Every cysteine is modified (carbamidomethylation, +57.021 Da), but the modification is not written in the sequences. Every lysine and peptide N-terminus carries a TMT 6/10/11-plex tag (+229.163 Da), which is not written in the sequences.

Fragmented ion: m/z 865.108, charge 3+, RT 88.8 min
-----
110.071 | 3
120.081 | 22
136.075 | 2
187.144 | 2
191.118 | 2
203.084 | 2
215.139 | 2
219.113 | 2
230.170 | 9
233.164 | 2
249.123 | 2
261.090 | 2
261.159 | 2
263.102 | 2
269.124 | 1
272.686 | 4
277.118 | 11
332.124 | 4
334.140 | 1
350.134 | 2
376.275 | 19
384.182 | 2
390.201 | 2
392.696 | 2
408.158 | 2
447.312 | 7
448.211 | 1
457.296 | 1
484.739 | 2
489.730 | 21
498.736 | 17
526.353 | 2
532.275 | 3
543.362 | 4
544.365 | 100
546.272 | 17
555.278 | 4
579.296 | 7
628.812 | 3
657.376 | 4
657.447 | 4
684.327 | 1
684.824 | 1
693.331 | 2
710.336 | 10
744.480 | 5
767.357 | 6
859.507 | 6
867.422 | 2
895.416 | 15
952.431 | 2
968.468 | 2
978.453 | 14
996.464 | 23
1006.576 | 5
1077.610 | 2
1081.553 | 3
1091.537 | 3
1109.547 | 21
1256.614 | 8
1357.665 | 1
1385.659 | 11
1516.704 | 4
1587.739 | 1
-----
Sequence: YGEMGQTLFEMAFDSIPAK
P(correct): 0.99
Elemental formula: C112[13C]8H183N23[15N]2O34S2 | Theoretical neutral mass: 2592.3010 Da | Protein: Peroxisomal trans-2-enoyl-CoA reductase (Pecr, Q99MZ7) | Precursor neutral mass: 2592.302 Da | Termini: one end was not made by the enzyme
Fragment ions:
544.365	y3
996.464	b7
120.081	imm F
1109.547	b8
376.275	y1
895.416	b6
978.453	b7-H2O
1385.659	b10
277.118	internal FE
710.336	b4
230.170	cleaved tag
1256.614	b9
579.296	b3
447.312	y2
767.357	b5
859.507	y6
744.480	y5
1006.576	y7
332.124	internal EMA
657.447	y4
272.686	y3++
1516.704	b11
1081.553	a8
1091.537	b8-H2O
390.201	internal LFE
203.084	internal MA
867.422	a6
191.118	internal AF-CO
219.113	internal AF
263.102	internal FD
187.144	internal TL-CO
136.075	imm Y
261.159	internal LF
350.134	internal FDS
968.468	a7
249.123	internal FE-CO
261.090	internal EM
526.353	y3-H2O
1077.610	y8
215.139	internal TL
233.164	internal LF-CO
408.158	internal FEM
1357.665	a10
334.140	internal AFD
1587.739	b12

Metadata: The sample was taken from Mus musculus. Sample details: strain: C57BL/6N; sex: male and female mixed in TMT set. The protease used was trypsin. Instrument: Orbitrap Exploris 240; fragmentation: HCD.